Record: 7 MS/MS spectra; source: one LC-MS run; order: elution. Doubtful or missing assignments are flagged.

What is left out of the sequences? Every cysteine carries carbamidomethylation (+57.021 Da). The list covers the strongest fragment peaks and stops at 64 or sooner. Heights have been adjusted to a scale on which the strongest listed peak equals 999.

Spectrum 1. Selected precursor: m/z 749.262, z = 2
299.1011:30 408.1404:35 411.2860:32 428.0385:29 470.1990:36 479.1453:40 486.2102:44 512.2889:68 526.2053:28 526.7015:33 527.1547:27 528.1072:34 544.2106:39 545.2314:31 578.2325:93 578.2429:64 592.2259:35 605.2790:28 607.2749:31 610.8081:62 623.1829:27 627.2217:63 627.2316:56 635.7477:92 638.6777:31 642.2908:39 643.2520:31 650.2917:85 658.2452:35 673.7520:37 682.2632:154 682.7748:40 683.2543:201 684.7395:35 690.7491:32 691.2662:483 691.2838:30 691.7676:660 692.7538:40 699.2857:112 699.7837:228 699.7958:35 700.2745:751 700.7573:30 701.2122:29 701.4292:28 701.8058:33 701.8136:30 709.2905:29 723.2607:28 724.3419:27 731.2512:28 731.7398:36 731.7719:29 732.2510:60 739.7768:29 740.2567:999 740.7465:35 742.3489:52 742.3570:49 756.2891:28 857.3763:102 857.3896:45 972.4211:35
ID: EDS(+79.97)DNDDDTHVR, very high
Monoisotopic mass: 1496.5053 Da
Bond coverage: 6 of 11
From protein: Insulin receptor substrate 4 (IRS4, O14654)
Peak labels: 486.21 y8(2+) | 512.29 y4 | 578.23 y10-H3PO4(2+) | 627.22 y10(2+) | 635.75 y11-H3PO4(2+) | 684.74 y11(2+) | 700.27 parent-H3PO4(2+) | 724.34 y6-H2O | 740.26 parent-H2O(2+) | 740.75 parent-NH3(2+) | 742.35 y6 | 857.38 y7

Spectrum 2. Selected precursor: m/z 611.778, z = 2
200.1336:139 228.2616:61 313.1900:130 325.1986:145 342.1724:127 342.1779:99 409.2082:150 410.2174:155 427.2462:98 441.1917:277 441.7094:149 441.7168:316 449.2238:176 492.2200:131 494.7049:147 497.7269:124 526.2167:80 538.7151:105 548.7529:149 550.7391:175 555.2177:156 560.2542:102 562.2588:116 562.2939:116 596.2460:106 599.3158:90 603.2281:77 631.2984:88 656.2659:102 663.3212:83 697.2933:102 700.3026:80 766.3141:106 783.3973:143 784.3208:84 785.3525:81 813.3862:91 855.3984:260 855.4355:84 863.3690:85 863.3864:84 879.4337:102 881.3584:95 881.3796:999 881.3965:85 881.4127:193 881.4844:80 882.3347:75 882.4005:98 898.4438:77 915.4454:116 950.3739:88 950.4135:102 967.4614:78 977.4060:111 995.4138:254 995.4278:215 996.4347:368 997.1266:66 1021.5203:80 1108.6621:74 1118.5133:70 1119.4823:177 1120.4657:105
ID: NINPSTANS(+79.97)PK, very high
Monoisotopic mass: 1221.5391 Da
Bond coverage: 5 of 10
From protein: Transcriptional coactivator YAP1 (YAP1, P46937)
Peak labels: 313.19 y3-H3PO4 | 342.18 b3 | 441.19 y8(2+) | 449.22 y9-H3PO4(2+) | 596.25 y5 | 599.32 y6-H3PO4 | 697.29 y6 | 766.31 y7-H2O | 783.40 y8-H3PO4 | 784.32 y7 | 863.37 y8-H2O | 881.38 y8 | 881.41 b9-H3PO4 | 977.41 y9-H2O | 995.41 y9

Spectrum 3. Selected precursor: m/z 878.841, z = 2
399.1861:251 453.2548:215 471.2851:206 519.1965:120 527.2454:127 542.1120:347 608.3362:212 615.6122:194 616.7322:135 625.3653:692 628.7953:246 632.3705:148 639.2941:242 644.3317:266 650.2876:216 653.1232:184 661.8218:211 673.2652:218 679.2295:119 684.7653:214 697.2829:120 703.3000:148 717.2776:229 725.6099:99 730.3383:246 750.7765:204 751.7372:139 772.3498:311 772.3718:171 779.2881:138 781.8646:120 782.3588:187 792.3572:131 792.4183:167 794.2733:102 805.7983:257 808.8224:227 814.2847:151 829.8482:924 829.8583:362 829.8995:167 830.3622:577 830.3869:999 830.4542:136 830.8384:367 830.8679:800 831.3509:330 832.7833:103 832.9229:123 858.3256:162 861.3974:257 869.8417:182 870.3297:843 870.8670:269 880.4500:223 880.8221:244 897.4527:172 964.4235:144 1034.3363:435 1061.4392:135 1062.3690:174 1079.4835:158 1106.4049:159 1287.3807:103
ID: T(+79.97)HSLCNGDS(+79.97)PGPVQK, high; THS(+79.97)LCNGDS(+79.97)PGPVQK, very low
These differ only in where the modification sits.
Monoisotopic mass: 1755.6689 Da
Bond coverage: 7 of 14
From protein: Kazrin (KAZN, Q674X7)
Peak labels (first sequence): 471.29 y4 | 519.20 b4 | 608.34 y6-NH3 | 625.37 y6 | 679.23 b5 | 792.36 y7 | 805.80 b14(2+) | 829.86 parent-H3PO4(2+) | 830.36 parent-H3PO4(2+) M+1 | 869.84 parent-H2O(2+) | 870.33 parent-NH3(2+) | 964.42 y9 | 1034.34 b9-H3PO4 | 1061.44 y10-NH3

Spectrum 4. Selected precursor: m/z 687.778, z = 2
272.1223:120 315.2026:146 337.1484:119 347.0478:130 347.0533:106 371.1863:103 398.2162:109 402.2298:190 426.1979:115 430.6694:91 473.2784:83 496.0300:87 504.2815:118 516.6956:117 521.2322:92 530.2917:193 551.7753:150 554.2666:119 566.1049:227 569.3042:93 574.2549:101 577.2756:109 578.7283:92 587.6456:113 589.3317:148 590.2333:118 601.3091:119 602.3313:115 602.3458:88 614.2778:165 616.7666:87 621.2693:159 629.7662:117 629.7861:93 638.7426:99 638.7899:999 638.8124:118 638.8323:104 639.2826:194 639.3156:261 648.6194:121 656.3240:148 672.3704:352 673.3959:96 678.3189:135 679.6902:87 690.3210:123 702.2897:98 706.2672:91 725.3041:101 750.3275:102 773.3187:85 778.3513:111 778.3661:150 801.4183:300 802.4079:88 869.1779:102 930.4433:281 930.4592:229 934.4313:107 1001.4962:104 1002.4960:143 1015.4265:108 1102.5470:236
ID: WSS(+79.97)GVGGSGGGSSGR, very low; WS(+79.97)SGVGGSGGGSSGR, very low
These differ only in where the modification sits.
Peak labels (first sequence): 577.28 y7 | 638.79 parent-H3PO4(2+) | 778.35 y10 | 934.43 y12
Probable second peptide in the scan: GDVTAEEAAGASPAK (2+, m/z 687.33): 272.12 b3 | 315.20 y3 | 530.29 y6 | 672.37 y8 | 702.29 b7 | 930.46 y10 | 1001.50 y11

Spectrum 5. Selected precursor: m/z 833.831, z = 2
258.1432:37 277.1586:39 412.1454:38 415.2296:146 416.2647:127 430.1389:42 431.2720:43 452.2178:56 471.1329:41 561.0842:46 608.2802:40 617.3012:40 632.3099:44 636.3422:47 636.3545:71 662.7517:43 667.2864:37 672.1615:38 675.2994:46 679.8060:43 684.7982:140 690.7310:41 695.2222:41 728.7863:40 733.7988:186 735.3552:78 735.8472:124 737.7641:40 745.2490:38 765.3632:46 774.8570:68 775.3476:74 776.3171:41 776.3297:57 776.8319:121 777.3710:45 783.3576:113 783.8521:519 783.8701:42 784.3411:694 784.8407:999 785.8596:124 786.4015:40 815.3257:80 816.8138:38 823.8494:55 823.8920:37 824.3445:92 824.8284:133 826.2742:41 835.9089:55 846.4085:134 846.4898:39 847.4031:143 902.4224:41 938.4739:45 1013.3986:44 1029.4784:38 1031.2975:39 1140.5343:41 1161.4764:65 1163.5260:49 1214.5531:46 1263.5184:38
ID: AESCGS(+79.97)GNSTGYQIR, moderate; AES(+79.97)CGSGNSTGYQIR, very low; AESCGSGNS(+79.97)TGYQIR, very low
These differ only in where the modification sits.
From protein: ATP-dependent DNA/RNA helicase DHX36 (DHX36, Q9H2U1)
Peak labels (first sequence): 416.26 y3 | 430.14 b4-H2O | 636.34 y5 | 672.16 b6 | 684.80 y13-H3PO4(2+) | 733.80 y13(2+) | 745.25 b8-H3PO4 | 784.84 parent-H3PO4(2+) | 824.83 parent-H2O(2+) | 938.47 y8 | 1031.30 b10

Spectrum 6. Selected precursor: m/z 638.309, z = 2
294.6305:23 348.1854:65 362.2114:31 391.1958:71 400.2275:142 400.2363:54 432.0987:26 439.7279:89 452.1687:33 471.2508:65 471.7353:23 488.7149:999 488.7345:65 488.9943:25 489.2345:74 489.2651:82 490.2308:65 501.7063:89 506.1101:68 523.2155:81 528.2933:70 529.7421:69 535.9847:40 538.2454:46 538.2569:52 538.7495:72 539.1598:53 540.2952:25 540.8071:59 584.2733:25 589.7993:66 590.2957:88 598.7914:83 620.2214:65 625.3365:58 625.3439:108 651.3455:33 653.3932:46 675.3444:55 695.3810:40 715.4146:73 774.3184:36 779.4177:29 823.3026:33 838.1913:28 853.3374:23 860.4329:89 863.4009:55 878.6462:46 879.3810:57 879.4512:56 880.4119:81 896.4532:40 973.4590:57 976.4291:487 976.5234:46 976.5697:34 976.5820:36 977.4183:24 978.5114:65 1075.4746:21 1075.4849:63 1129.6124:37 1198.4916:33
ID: SIVPSS(+79.97)PQPQR, moderate; SIVPS(+79.97)SPQPQR, very low
These differ only in where the modification sits.
From protein: Stromal interaction molecule 2 (STIM2, Q9P246)
Peak labels (first sequence): 391.20 y7-H3PO4(2+) | 400.23 y3 | 439.73 y8-H3PO4(2+) | 488.71 y8(2+) | 489.27 y9-H3PO4(2+) | 528.29 y4 | 529.74 y9-NH3(2+) | 538.25 y9(2+) | 625.34 y5 | 774.32 y6-H2O | 879.38 y7 | 976.43 y8 | 1075.48 y9

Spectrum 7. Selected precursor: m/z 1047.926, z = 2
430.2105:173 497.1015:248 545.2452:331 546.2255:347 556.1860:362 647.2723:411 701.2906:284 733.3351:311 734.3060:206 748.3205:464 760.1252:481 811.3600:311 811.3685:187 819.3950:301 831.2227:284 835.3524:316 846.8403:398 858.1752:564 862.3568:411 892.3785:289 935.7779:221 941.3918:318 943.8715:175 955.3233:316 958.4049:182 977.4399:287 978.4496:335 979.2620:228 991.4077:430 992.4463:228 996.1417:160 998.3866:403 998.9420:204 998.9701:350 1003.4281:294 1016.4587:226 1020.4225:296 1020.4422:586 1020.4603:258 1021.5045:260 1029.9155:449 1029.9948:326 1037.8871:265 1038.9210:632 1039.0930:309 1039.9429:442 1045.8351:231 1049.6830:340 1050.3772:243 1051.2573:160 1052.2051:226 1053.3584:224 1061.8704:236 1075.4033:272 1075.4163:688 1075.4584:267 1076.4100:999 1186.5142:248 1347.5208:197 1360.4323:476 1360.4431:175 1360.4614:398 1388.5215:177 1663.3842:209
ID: GGTTSWGTSGQPS(+79.97)PSYDSSR, moderate; GGTTSWGTSGQPSPSY(+79.97)DSSR, very low
These differ only in where the modification sits.
Peak labels (first sequence): 647.27 b7 | 748.32 b8 | 811.36 y7 | 835.35 b9 | 892.38 b10 | 977.44 y9-H3PO4 | 978.45 y9-H3PO4 M+1 | 992.45 a11 | 998.94 parent-H3PO4(2+) | 1003.43 b11-NH3 | 1020.44 b11 | 1038.92 parent-H2O(2+) | 1075.40 y9 | 1186.51 b13-H3PO4 | 1347.52 y12

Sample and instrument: Source species: Homo sapiens. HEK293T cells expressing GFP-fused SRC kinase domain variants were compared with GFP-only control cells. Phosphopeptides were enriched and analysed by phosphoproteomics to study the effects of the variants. Sample conditions: strain: HEK293T; material: cell lysate; extract: TiO2 phosphopeptide enrichment; genotype: GFP only (control). The peptides result from digestion with trypsin.